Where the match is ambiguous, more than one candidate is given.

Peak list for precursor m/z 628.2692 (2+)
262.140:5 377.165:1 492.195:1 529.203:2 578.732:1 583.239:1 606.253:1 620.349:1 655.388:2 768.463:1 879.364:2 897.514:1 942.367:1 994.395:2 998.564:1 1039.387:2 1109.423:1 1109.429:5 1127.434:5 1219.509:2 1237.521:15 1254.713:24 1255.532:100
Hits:
1. VVDAEIVDDDK plus a calcium ion in place of two protons (+37.947 Da), site not determined - tentative, 40%
Assigned peaks:
precursor: 1255.532
b10: 1109.429
y2: 262.140
y9++: 529.203
b9: 994.395
y9-H2O: 1039.387
b8: 879.364
y4: 492.195
y10++: 578.732
y8: 942.367
y3: 377.165

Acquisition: Taxonomy: Akkermansia muciniphila ATCC BAA-835. The sample: strain: ATCC BAA-835; treatment: monoculture; medium: BHI base medium; material: cell pellet; time: 24 h. Digested with trypsin. Recorded on timsTOF Pro.